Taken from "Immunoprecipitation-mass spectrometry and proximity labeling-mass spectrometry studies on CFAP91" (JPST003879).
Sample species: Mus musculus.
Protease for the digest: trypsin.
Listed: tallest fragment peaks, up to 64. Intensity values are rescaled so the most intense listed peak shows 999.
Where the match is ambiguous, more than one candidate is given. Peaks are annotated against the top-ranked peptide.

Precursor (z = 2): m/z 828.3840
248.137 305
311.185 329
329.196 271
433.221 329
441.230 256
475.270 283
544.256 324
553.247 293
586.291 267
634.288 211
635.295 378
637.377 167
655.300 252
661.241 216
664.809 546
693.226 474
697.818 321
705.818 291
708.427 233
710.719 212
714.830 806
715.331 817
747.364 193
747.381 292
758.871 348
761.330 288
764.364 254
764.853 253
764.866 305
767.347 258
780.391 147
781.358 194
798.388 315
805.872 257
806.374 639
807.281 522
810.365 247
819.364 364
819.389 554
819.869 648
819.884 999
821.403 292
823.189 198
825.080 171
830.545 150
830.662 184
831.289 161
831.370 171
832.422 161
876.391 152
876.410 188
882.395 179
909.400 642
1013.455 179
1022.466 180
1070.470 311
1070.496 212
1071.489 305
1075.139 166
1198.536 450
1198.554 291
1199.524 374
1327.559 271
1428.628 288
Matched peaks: 586.291 b5, 634.288 y5, 655.300 y11-H2O 2+, 705.818 y12-H2O 2+, 714.830 y12 2+, 715.331 y12 2+ isotope, 747.364 y6, 764.364 y13 2+, 764.866 y13 2+ isotope, 819.389 parent-H2O 2+, 819.869 parent-NH3 2+, 819.884 parent-H2O 2+ isotope, 876.410 y7, 909.400 b8, 1013.455 y8, 1070.496 y9, 1198.536 y10, 1428.628 y12
Peptide: (cam)-AVTEQGHELSNEER - more likely than not, 70%
Measured neutral mass: 1654.753 Da